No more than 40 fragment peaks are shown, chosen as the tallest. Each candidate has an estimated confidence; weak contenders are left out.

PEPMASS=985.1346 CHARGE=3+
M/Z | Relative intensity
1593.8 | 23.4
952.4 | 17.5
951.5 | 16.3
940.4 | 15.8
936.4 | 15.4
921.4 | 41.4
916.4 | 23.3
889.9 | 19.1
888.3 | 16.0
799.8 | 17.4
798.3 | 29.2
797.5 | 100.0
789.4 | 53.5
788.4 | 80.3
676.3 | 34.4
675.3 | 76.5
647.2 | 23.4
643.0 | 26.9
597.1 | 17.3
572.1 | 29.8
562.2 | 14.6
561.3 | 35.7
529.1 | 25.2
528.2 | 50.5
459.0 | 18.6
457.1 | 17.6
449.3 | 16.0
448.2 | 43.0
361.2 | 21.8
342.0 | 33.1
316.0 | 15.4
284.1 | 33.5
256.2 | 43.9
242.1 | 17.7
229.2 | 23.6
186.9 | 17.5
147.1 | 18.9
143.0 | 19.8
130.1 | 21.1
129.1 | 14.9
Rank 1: [+57.0215]-LLEDFLQEGEEPDEDDAYQVLSTLK
Estimated probability: 35%
Peaks accounted for:
ion	m/z
y1-H2O	129.1
y1-NH3	130.1
a1 or b2 2+	143.0
y1	147.1
y2-H2O	242.1
a2	256.2
b2	284.1
y3	361.2
y4	448.2
y4 iso1	449.3
b7 2+	459.0
b4	528.2
y5	561.3
y5 iso1	562.2
a5	647.2
b5	675.3
b5 iso1	676.3
y7	788.4
y14 2+	797.5
b7	916.4
y8	951.5
y14	1593.8

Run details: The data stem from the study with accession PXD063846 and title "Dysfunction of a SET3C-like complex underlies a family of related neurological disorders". Sample origin: Mus musculus. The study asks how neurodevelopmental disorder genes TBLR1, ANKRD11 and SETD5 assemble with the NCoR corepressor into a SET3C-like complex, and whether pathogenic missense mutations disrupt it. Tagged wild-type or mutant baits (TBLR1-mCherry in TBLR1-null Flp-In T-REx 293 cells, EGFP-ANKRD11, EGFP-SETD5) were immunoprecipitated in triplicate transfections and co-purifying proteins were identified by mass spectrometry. Recorded for this sample: material: cells; treatment: bait: wild-type EGFP-ANKRD11. Digestion protease: trypsin. Frag. method: HCD. Expect fragment mass errors of up to 0.5 m/z.